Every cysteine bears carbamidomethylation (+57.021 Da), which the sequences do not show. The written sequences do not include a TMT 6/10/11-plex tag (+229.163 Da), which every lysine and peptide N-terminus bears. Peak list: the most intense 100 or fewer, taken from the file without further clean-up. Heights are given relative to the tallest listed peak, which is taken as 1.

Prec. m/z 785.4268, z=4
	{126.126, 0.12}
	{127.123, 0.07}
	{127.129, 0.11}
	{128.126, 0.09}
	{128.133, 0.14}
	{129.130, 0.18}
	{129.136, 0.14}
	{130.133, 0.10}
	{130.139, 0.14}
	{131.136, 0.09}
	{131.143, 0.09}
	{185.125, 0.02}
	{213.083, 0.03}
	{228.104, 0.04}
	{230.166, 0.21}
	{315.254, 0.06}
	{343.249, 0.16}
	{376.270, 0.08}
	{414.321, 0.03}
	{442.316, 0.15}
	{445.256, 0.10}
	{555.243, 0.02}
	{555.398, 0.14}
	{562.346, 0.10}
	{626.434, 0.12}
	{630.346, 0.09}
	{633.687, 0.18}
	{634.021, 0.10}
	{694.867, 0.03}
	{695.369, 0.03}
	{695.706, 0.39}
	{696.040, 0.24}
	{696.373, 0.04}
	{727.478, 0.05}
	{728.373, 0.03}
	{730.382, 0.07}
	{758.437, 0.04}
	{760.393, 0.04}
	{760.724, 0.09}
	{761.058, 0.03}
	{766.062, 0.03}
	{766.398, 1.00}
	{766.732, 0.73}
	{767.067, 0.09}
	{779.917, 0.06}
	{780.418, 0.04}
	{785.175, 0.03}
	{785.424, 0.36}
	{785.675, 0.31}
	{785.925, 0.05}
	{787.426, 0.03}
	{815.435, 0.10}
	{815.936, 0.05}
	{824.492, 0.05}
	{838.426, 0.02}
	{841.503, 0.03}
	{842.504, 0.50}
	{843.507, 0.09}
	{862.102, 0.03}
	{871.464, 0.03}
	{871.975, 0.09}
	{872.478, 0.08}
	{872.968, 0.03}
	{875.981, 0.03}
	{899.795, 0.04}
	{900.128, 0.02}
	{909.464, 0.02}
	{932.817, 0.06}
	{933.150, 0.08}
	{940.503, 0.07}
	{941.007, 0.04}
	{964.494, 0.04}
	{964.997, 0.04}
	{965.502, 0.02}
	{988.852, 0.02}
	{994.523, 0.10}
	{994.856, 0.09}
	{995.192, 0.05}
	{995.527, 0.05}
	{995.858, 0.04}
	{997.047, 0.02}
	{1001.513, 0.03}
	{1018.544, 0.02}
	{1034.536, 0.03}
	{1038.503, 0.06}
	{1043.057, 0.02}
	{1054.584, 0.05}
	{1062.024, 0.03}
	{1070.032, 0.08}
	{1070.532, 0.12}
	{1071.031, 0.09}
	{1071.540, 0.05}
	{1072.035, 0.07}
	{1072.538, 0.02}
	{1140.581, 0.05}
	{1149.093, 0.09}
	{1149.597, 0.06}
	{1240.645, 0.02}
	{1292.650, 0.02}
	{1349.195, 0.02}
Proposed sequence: IVLATDPDADRLAVAELQENGRWK
Confidence: 99%
Other contenders: none
Modified residues: only the fixed ones; Formula: C133[13C]8H230N36[15N]2O42; Cleavages seen: 19 of 23; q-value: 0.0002; Protein's organism: Mus musculus; Measured neutral mass: 3137.678 Da; Residues whose order the peaks leave open: P7-D8, A9-D10, N20-R22
Matched peaks: 126.126 is reporter; 127.123 is reporter; 127.129 is reporter; 128.126 is reporter; 128.133 is reporter; 129.130 is reporter; 129.136 is reporter; 130.133 is reporter; 130.139 is reporter; 131.136 is reporter; 131.143 is reporter; 185.125 is int(LA); 213.083 is int(DP); 230.166 is whole tag; 315.254 is a1; 343.249 is b1; 376.270 is y1; 414.321 is a2; 442.316 is b2; 445.256 is y5^2; 555.243 is int(PDADR); 555.398 is b3; 562.346 is y2; 626.434 is b4; 630.346 is y8^2; 633.687 is y14^3; 634.021 is y14^3 13C; 694.867 is y9^2; 695.369 is y9^2 13C; 695.706 is y16^3; 696.040 is y16^3 13C; 696.373 is y16^3 13C2; 727.478 is b5; 730.382 is y10^2; 758.437 is y4-NH3; 766.398 is y18^3; 766.732 is y18^3 13C; 767.067 is y18^3 13C2; 779.917 is y11^2; 780.418 is y11^2 13C; 785.424 is parent^4; 785.675 is parent^4 13C; 785.925 is parent^4 13C2; 815.435 is y12^2; 815.936 is y12^2 13C; 824.492 is b6-H2O; 838.426 is y20^3; 842.504 is b6; 843.507 is b6 13C; 862.102 is y21^3; 871.975 is y13^2; 872.478 is y13^2 13C; 875.981 is b15^2; 899.795 is y22^3; 900.128 is y22^3 13C; 932.817 is y23^3; 933.150 is y23^3 13C; 940.503 is b16^2; 941.007 is b16^2 13C; 997.047 is b17^2; 1001.513 is y6-NH3; 1018.544 is y6; 1034.536 is y16-NH3^2; 1043.057 is y16^2; 1054.584 is b8; 1140.581 is y18-NH3^2; 1149.093 is y18^2; 1149.597 is y18^2 13C; 1240.645 is b10; 1292.650 is y21^2; 1349.195 is y22^2

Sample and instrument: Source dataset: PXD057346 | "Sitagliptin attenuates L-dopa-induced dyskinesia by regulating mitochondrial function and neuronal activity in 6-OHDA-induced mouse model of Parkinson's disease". organism=Mus musculus. Recorded for this sample: run type: fraction series; material: striatum; mixed conditions: vehicle + L-dopa and sitagliptin + L-dopa; fraction: fraction 05. The digest was prepared with trypsin. Acquired on Orbitrap Exploris 240 with HCD.